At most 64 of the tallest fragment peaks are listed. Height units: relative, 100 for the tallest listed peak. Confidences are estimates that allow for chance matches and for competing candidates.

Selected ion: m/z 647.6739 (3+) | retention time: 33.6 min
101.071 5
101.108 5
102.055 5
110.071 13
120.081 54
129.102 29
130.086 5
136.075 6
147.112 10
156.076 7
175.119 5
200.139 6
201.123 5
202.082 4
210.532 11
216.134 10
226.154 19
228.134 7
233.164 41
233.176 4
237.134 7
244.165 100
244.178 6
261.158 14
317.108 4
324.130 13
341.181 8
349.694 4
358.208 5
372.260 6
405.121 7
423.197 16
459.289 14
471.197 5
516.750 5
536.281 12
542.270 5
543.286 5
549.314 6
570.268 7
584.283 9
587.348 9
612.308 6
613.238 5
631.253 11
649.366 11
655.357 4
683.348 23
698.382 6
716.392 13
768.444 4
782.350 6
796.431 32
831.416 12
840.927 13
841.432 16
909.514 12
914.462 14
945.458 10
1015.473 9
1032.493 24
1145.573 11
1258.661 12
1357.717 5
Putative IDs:
1. LFGEHVLLSNDEQSKPK - 0.99
Chemical formula: C86H137N23O28
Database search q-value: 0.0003
Protein match: FK506-binding protein 5-like (LOC116290839, A0A6P8HFQ2)
Residues whose order the peaks leave open: G3-H5
What each peak is: Q immonium (101.071), K immonium (101.108), E immonium (102.055), H immonium (110.071), F immonium (120.081), y1-H2O (129.102), y1-NH3 (130.086), y1 (147.112), internal-LS (201.123), internal-SN (202.082), internal-SK (216.134), y2-H2O (226.154), a2 (233.164), internal-HV (237.134), y2 (244.165), b2 (261.158), internal-SND (317.108), internal-GEH (324.130), y6-H2O^2 (349.694), y3 (372.260), internal-GEHV (423.197), y4 (459.289), internal-FGEH (471.197), y9^2 (516.750), b5 (584.283), y5 (587.348), a6 (655.357), b6 (683.348), y6-H2O (698.382), y6 (716.392), b7 (796.431), y7 (831.416), y15^2 (840.927), y15^2 13C (841.432), b8 (909.514), y16^2 (914.462), y8 (945.458), y9-NH3 (1015.473), y9 (1032.493), y10 (1145.573), y11 (1258.661), y12 (1357.717)

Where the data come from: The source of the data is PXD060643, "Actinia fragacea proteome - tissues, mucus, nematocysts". Taxon: Actinia fragacea. Sample conditions: extract: SDT buffer protein extract, trypsin digest. Protein cleavage by trypsin. Recorded on Q Exactive HF.